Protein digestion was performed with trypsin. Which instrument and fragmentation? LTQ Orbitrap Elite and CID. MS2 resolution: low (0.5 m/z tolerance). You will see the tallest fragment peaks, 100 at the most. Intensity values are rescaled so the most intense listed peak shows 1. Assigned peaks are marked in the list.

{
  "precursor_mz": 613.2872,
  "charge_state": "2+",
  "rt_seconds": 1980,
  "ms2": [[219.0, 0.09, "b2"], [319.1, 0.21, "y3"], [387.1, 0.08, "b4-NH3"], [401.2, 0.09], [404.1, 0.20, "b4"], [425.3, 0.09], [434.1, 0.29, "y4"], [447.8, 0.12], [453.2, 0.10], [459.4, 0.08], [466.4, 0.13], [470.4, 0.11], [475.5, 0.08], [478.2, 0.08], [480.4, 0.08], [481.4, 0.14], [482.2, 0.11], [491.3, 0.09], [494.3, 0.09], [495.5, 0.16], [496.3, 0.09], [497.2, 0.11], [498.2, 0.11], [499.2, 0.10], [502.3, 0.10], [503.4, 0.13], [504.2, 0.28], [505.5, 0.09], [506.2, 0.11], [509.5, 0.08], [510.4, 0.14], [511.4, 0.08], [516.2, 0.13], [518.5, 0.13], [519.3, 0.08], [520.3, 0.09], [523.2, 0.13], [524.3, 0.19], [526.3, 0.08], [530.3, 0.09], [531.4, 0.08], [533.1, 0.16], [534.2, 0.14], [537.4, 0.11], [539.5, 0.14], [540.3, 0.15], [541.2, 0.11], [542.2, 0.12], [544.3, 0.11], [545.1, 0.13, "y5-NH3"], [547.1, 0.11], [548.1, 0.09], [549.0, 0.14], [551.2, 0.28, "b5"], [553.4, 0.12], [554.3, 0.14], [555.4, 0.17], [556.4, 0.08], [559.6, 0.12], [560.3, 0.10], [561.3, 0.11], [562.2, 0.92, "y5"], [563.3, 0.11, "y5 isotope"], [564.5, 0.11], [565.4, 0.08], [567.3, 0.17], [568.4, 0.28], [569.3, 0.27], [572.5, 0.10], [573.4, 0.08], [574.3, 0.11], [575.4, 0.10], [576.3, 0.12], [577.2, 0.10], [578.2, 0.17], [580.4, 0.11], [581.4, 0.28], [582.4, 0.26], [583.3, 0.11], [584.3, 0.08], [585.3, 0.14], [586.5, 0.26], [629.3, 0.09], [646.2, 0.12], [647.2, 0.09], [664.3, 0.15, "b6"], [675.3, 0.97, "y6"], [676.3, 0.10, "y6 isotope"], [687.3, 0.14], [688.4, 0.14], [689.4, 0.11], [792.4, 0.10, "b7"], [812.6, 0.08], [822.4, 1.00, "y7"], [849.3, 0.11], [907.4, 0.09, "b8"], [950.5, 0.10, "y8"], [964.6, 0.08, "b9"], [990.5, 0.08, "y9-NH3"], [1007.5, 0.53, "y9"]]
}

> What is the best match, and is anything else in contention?
SMGQFIQDGSR
Assignment confidence: 99%

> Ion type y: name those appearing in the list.
y3, y4, y5, y6, y7, y8 and y9.

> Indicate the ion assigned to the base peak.
Ion: y7. m/z: 822.4. Corresponds to the last 7 residues (FIQDGSR), charge 1+.

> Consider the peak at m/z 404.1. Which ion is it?
Identity of m/z 404.1: b4 - the first 4 residues (SMGQ), charge 1+.

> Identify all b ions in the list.
b2, b4, b5, b6, b7, b8 and b9.